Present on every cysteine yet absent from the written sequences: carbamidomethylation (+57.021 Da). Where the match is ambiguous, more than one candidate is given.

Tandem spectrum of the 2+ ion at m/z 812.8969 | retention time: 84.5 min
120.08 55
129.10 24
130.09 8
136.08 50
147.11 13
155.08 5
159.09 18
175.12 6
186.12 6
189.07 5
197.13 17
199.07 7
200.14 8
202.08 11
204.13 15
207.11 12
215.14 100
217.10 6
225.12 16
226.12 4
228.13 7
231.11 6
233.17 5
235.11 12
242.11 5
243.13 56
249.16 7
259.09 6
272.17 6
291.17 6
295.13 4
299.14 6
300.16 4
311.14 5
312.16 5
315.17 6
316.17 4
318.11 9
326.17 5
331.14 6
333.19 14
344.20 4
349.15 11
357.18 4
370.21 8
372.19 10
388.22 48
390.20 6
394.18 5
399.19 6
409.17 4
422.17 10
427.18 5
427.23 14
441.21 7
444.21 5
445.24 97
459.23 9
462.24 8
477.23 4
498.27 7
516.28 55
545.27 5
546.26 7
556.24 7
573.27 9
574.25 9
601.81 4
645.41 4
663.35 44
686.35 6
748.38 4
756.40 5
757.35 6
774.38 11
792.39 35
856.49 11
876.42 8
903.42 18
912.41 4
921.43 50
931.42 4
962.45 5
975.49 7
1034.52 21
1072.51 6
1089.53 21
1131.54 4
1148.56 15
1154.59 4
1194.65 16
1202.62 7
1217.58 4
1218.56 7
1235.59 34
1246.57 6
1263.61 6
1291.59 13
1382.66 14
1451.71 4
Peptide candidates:
  ELFSNLQ[+0.9840]EFAGPSGK - 99%
Calculated monoisotopic mass: 1623.7781 Da | Intensity explained: 72% | Bonds covered: 14 of 14 | Source protein: Thiol S-methyltransferase TMT1A (TMT1A, Q9H8H3) | Location: 57-71 | Taxon: Homo sapiens | Residues whose order the peaks leave open: none
Interpreted peaks:
147.11 y1 +K
204.13 y2 +G
291.17 y3 +S
388.22 y4 +P
445.24 y5 +G
516.28 y6 +A
663.35 y7 +F
792.39 y8 +E
921.43 y9 +Q[+0.9840]
1034.52 y10 +L
1148.56 y11 +N
1235.59 y12 +S
1382.66 y13 +F
748.38 y14²⁺ +L
243.13 b2 +EL
390.20 b3 +F
477.23 b4 +S
962.45 b8
129.10 y1-H2O
130.09 y1-NH3
186.12 y2-H2O
370.21 y4-H2O
427.23 y5-H2O
498.27 y6-H2O
774.38 y8-H2O
903.42 y9-H2O
1217.58 y12-H2O
1218.56 y12-NH3
225.12 b2-H2O
372.19 b3-H2O
459.23 b4-H2O
573.27 b5-H2O
574.25 b5-NH3
686.35 b6-H2O
215.14 a2
155.08 internal-GP
200.14 internal-NL-CO
202.08 internal-SN
207.11 internal-FS-CO
217.10 internal-FS-H2O
226.12 internal-AGP
228.13 internal-NL
235.11 internal-FS
242.11 internal-GPS
259.09 internal-Q[+0.9840]E
299.14 internal-GPSG
315.17 internal-SNL
331.14 internal-FSN-H2O
349.15 internal-FSN
357.18 internal-NLQ[+0.9840]
444.21 internal-SNLQ[+0.9840]
462.24 internal-LFSN
120.08 F immonium

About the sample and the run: The sample originates from Homo sapiens. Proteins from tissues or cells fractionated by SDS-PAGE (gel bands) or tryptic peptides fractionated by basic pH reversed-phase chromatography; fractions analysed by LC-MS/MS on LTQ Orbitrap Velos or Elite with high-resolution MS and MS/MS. Cleavage enzyme: trypsin. Fragment ions were generated by HCD.